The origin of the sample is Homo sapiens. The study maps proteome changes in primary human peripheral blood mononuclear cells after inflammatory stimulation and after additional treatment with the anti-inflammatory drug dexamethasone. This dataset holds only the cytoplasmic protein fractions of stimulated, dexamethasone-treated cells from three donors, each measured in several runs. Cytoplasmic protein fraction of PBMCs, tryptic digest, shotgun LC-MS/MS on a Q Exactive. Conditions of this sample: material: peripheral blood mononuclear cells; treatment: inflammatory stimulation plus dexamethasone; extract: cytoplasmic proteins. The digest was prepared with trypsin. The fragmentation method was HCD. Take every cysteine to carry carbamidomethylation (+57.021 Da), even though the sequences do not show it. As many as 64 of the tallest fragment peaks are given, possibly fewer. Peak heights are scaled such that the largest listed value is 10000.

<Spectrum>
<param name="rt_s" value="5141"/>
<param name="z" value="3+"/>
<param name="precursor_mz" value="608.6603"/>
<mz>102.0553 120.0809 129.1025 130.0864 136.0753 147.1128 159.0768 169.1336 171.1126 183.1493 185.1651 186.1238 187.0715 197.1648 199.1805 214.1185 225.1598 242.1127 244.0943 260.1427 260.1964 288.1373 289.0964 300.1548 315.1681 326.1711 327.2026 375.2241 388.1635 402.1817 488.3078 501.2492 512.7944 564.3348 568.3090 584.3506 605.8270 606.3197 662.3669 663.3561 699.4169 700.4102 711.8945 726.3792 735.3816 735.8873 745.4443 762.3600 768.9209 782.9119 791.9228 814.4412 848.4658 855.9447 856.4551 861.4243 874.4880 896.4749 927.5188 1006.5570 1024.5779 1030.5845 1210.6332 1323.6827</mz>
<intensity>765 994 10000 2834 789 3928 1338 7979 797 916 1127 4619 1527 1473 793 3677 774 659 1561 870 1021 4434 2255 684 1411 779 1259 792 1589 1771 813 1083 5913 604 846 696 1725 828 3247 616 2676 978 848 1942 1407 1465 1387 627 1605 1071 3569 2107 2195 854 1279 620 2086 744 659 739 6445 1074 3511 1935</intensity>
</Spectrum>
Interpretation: [+43.0058]-IMNVIGEPIDERGPIK
Posterior probability: 99%
Mods: carbamylation on the N-terminus
Mass error: -1.1 ppm
Matched intensity: 59%
Bond coverage: 10 of 15
Species: Homo sapiens
Precursor neutral mass: 1822.959 Da
Stretches of unproven order: I1-M2, G6-E7, E11-P14
Peak identities:
102.0553,immonium E
129.1025,a1
130.0864,y1-NH3
147.1128,y1
159.0768,internal-GE-CO
171.1126,internal-IG
186.1238,internal-NV-CO
187.0715,internal-GE
214.1185,internal-NV
260.1427,a2
260.1964,y2
288.1373,b2
300.1548,internal-IGE
326.1711,internal-PID
327.2026,internal-NVI
402.1817,b3
501.2492,b4
512.7944,y9++
568.3090,y10-H2O++
605.8270,y11++
662.3669,y12++
699.4169,y6
711.8945,y13++
768.9209,y14++
814.4412,y7
927.5188,y8
1006.5570,y9-H2O
1024.5779,y9
1210.6332,y11